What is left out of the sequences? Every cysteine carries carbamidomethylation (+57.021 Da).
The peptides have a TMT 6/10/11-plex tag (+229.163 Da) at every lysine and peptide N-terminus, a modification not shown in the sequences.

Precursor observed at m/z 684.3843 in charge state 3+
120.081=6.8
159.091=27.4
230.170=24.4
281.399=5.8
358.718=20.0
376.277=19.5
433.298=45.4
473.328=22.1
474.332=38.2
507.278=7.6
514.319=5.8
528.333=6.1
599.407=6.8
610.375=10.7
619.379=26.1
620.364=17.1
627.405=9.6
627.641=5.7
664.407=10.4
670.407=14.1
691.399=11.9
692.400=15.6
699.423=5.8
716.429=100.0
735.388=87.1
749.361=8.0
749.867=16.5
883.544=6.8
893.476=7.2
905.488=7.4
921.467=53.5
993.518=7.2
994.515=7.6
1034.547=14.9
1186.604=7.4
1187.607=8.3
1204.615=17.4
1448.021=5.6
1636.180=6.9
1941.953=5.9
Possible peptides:
1) NYLDWLTSIPWGK [near certain]
Formula: C93[13C]8H149N19[15N]2O24
Calculated monoisotopic mass: 2050.1293 Da
Intensity explained: 64%
Backbone bonds with an ion: 9 of 12
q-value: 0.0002
Protein's organism: Felis catus
Neutral mass: 2050.131 Da
Peak identities:
376.277 y1
433.298 y2
619.379 y3
716.429 y4
358.718 y4(2+)
507.278 b2
620.364 b3
735.388 b4
921.467 b5
1034.547 b6
1204.615 b8-H2O
893.476 a5
159.091 imm. W
230.170 cleaved tag

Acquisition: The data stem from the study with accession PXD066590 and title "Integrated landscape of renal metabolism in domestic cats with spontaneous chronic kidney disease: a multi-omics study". Organism of origin: Felis catus. Recorded for this sample: material: kidney medulla. The proteins had been digested by trypsin. MS instrument: Orbitrap Fusion Lumos.